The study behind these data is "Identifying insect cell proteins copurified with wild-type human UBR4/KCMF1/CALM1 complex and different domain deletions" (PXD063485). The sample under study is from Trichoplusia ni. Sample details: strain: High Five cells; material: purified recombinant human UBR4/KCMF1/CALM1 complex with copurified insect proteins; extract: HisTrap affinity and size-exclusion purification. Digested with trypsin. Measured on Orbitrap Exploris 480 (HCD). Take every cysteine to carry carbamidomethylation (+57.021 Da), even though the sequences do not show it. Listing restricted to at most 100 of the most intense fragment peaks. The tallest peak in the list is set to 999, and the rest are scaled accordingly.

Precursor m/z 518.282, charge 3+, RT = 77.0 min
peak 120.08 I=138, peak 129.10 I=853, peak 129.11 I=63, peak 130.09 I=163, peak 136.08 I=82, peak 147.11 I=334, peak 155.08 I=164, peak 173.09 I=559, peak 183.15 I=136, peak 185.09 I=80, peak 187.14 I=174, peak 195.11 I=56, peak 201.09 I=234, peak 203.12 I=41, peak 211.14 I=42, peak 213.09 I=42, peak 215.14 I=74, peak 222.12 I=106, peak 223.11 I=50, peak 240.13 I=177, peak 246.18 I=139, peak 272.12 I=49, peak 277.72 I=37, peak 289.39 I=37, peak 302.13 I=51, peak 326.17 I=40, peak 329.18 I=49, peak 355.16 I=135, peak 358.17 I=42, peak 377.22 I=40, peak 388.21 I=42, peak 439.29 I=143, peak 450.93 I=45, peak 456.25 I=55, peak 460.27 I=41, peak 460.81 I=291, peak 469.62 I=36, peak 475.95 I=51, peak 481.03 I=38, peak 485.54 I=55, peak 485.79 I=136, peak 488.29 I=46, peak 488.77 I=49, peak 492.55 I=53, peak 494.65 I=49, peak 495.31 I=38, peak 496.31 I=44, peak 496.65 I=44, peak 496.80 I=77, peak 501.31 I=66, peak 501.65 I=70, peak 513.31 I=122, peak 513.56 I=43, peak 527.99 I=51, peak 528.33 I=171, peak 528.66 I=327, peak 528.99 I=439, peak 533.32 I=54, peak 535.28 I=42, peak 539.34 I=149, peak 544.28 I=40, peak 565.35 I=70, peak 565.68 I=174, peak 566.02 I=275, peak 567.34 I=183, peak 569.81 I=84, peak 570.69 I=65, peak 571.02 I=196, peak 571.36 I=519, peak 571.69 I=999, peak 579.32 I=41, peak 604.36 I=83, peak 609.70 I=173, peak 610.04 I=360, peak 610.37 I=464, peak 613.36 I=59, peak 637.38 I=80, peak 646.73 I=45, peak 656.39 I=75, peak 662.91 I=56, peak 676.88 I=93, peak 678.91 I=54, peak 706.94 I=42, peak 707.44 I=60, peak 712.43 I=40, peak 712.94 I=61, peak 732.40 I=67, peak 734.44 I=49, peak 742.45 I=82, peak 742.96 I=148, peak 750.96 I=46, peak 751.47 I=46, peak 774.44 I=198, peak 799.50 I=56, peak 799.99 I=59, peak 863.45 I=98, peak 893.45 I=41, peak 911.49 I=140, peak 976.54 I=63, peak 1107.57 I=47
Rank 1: AETLNLHHFLMVK 99%
Modifications: none
Molecular formula: C71H113N19O18S
Calculated mass: 1551.8232 Da
Backbone bonds with an ion: 9 of 12
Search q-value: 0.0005
Species: Trichoplusia ni
Residues the ladder does not order: A1-E2, N5-L6, F9-L10
Identified fragments: immonium F at 120.08, y1-H2O+ at 129.10, y1-NH3+ at 130.09, y1+ at 147.11, a2+ at 173.09, b2+ at 201.09, y2+ at 246.18, b3+ at 302.13, y3+ at 377.22, y7++ at 456.25, y9++ at 569.81, y5+ at 637.38, y11++ at 676.88, y12-H2O++ at 732.40, y6+ at 774.44, y7+ at 911.49